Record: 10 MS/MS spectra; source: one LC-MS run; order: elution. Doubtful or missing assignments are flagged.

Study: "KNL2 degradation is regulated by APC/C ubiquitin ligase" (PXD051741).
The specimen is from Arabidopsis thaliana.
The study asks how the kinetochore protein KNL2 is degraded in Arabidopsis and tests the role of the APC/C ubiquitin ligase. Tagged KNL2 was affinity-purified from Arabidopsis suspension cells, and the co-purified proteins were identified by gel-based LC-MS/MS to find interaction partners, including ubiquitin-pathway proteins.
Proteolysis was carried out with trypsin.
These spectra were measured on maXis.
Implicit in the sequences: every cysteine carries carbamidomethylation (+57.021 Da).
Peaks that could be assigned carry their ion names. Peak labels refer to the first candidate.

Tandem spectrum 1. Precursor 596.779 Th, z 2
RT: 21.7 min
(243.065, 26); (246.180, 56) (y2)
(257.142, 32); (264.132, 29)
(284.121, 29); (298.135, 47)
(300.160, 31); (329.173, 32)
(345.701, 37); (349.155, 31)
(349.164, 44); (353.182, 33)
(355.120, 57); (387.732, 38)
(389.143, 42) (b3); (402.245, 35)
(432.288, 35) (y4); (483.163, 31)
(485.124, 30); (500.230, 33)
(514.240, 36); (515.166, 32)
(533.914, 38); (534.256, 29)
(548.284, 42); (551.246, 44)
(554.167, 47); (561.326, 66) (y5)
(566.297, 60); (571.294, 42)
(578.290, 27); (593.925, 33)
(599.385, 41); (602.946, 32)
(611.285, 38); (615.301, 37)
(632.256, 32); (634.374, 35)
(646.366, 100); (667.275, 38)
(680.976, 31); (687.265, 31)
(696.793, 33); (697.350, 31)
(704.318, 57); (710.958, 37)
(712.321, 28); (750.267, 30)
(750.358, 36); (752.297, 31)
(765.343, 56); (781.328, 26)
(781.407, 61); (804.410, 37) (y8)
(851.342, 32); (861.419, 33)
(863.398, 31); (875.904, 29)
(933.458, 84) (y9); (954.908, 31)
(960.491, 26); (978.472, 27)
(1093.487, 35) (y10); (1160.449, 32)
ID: VCEGDAESVVK
Match confidence: high, 90%
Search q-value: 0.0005

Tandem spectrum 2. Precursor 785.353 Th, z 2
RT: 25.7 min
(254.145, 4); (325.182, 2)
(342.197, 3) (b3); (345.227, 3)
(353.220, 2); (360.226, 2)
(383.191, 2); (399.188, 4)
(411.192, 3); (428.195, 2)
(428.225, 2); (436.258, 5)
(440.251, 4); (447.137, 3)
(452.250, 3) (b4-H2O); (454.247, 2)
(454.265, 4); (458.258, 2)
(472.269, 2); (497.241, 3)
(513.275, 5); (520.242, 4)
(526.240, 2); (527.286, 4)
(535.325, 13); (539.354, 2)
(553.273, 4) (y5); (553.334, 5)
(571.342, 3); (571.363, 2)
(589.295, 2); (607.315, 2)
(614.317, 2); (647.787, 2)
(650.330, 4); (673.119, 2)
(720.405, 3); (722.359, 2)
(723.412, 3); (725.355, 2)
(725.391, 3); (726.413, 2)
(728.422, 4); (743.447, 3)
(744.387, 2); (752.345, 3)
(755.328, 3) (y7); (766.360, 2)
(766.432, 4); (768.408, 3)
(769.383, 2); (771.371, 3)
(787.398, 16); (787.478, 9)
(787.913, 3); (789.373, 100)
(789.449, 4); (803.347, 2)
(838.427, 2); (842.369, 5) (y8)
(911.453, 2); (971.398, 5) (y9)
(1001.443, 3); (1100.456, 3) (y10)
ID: EVLQEESSDYSAGR
Match confidence: high, 90%
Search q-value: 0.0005

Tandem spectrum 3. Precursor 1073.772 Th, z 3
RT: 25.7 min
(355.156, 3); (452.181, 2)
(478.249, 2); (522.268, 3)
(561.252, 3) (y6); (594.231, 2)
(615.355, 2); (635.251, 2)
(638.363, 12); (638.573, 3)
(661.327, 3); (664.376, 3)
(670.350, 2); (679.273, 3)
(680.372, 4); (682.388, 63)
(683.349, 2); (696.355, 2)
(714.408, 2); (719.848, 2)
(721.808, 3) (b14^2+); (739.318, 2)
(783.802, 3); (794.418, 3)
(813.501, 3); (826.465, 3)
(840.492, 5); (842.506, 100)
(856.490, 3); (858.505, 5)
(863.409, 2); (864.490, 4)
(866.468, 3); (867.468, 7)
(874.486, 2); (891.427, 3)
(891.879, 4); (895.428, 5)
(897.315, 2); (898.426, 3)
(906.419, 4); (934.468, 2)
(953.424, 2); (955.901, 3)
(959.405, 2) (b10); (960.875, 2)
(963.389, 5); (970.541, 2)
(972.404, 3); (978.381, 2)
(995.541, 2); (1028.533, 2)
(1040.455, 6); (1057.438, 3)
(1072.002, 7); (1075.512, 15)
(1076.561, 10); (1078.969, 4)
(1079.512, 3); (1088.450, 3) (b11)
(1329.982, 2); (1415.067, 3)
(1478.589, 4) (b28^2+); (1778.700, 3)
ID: GGEQADEGKSEPEQPASDEPM(ox)ETENPAEGST
Match confidence: low, 60%

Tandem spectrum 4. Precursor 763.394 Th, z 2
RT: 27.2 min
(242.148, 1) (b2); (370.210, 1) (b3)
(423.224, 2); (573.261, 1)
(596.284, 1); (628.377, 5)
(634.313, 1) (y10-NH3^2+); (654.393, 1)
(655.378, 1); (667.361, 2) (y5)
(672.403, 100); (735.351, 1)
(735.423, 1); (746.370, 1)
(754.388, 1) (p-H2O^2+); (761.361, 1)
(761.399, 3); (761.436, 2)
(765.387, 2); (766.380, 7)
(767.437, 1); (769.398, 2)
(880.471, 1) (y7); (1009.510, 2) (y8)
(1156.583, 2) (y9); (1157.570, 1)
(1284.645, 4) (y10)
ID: LQQFENVQNLHR
Match confidence: high, 90%
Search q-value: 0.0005

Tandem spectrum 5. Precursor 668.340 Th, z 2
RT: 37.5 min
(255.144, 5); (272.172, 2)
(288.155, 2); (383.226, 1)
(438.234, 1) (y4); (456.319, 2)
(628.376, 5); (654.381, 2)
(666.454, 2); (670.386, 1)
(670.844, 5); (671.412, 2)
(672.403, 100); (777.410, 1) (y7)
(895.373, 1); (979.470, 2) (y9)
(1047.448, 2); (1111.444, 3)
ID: GVSLDSPELYGAK
Match confidence: high, 90%
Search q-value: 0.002

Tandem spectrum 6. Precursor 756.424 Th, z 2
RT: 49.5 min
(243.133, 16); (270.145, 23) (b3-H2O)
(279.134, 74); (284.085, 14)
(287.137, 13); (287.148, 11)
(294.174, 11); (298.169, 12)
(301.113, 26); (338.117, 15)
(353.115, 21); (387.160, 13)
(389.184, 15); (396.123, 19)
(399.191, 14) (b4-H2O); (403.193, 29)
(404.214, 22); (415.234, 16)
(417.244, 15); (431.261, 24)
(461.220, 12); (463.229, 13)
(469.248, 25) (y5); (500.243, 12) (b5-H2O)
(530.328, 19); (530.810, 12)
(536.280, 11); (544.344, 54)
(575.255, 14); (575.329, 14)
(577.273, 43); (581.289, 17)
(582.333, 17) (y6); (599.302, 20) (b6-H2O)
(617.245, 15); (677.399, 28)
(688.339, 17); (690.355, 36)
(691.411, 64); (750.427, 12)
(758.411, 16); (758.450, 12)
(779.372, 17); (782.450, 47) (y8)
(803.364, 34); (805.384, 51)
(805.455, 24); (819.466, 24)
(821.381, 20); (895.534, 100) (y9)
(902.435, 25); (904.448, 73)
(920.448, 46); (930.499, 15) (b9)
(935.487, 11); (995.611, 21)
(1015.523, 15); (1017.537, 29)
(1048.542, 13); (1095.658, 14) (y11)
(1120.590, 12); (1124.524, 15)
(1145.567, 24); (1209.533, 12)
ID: SSLETVLTVLHAGGK
Match confidence: high, 90%
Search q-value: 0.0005

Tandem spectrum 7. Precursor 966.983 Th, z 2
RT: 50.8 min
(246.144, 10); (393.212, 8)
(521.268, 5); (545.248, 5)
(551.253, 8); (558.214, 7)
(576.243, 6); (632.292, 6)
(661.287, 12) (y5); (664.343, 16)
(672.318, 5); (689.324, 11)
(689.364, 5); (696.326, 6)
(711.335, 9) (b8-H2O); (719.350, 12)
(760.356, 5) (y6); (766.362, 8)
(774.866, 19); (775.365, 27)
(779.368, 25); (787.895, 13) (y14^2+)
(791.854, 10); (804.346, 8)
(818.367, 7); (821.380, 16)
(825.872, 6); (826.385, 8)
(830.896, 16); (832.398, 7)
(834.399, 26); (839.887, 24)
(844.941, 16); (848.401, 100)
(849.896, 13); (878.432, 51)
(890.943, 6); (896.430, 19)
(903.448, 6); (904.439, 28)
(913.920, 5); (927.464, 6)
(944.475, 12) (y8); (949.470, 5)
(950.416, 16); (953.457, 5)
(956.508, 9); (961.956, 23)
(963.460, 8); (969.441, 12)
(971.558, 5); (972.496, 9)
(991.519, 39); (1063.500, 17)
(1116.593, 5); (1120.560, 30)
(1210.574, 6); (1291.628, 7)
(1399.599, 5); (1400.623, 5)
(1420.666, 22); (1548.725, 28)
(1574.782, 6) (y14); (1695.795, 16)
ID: LASSPDGTFLLAVDEQNR
Match confidence: low, 60%

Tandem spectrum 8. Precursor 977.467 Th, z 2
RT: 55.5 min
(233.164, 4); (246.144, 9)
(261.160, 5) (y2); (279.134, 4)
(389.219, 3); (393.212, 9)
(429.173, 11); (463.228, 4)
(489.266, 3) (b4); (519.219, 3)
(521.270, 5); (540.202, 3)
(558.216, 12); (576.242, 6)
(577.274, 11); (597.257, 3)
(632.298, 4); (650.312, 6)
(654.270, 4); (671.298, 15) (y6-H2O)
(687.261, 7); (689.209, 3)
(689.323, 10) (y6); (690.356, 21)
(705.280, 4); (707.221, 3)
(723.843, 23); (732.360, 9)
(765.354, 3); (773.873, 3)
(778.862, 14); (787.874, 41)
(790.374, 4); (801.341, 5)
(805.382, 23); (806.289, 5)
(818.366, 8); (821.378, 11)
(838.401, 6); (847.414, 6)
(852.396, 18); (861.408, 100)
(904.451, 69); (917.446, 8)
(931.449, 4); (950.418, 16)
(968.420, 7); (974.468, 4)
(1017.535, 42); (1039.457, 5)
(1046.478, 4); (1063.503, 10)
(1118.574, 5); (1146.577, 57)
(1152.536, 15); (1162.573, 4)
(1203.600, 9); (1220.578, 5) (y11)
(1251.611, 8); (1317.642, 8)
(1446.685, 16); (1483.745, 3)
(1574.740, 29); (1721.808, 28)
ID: FVIEMNPSFISDDTPNK
Match confidence: low, 60%

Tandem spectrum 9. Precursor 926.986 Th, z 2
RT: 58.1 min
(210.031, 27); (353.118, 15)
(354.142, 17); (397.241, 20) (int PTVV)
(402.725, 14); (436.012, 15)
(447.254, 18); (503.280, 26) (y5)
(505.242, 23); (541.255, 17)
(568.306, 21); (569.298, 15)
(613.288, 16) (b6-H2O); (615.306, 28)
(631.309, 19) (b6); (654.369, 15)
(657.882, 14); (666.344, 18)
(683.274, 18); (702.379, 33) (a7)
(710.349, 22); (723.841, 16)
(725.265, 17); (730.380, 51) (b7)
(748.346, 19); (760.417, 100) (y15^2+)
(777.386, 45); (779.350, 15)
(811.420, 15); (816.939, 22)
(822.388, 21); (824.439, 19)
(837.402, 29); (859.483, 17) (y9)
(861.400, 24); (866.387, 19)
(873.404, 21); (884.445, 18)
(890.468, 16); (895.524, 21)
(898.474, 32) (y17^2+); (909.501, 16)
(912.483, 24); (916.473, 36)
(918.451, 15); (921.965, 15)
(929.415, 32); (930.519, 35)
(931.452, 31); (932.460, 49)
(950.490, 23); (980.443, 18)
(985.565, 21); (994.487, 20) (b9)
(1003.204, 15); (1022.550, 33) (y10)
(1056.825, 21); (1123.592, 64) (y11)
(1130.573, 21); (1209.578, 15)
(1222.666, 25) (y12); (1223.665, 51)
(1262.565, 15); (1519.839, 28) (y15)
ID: GFEPTVVTYGSVIDGLAK
Match confidence: high, 90%
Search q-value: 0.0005

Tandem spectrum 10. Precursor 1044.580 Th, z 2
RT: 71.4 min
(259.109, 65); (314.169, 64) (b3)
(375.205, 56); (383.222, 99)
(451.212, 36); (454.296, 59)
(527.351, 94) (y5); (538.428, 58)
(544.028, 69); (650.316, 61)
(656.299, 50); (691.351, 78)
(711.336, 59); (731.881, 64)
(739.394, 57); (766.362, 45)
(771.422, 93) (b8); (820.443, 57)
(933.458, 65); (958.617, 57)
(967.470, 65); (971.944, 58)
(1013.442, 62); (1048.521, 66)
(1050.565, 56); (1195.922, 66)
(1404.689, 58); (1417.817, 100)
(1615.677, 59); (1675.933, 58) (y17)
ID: IEAVTSAVDSSAFAVLAVIPK
Match confidence: low, 60%